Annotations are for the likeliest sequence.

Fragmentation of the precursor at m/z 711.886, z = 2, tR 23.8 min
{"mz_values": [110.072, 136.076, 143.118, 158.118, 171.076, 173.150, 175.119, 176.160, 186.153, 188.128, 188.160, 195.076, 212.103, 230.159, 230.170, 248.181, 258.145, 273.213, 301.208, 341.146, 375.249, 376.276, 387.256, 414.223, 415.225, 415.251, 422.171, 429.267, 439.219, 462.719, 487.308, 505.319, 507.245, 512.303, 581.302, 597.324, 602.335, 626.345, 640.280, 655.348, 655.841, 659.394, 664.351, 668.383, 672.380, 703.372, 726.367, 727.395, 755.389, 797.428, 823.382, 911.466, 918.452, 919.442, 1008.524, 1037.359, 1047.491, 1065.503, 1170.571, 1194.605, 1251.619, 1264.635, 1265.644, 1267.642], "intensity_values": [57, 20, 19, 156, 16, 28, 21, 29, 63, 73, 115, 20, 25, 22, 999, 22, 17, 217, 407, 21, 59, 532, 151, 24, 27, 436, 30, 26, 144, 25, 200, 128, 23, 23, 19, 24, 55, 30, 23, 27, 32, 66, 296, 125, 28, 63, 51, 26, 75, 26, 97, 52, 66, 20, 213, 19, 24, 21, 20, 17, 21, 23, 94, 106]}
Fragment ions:
y1 376.276
y2 505.319
y3 668.383
y4 797.428
y5 911.466
y6 1008.524
b1 301.208
b2 415.251
b3 512.303
b4 626.345
b5 755.389
b6 918.452
b7 1047.491
y2-18 487.308
a1 273.213
a2 387.256
a5 727.395
parent-17^2 703.372
int NP 212.103
int PNE 341.146
imm Y 136.076
whole tag 230.170
Leading candidate: (tmt)-ANPNEYEK(tmt)
Conf.: near certain, 99%
Next best: none found
Mods: a TMT 6/10/11-plex tag on the N-terminus and a TMT 6/10/11-plex tag on K8; Formula: C57[13C]8H101N13[15N]2O20; Cleavages seen: 7 of 7; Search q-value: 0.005; Protein: Myosin-binding protein C, slow-type (Mybpc1, A0A571BEN1); Location: 204-211; Species: Mus musculus; Residues the ladder does not order: none

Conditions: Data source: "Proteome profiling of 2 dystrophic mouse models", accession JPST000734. Organism of origin: Mus musculus. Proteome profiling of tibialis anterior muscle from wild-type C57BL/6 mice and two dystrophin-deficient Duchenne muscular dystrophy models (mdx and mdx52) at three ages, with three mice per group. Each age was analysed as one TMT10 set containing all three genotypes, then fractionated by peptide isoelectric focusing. Experimental condition: strain: C57BL/6 background; material: tibialis anterior muscle; health: mixed: healthy and Duchenne muscular dystrophy models; time: 80 weeks of age; multiplexed genotypes: wild type, mdx, mdx52 (3 mice each); fraction: IEF fraction 59. Proteins were digested with trypsin. Recorded with HCD fragmentation (instrument: Q Exactive).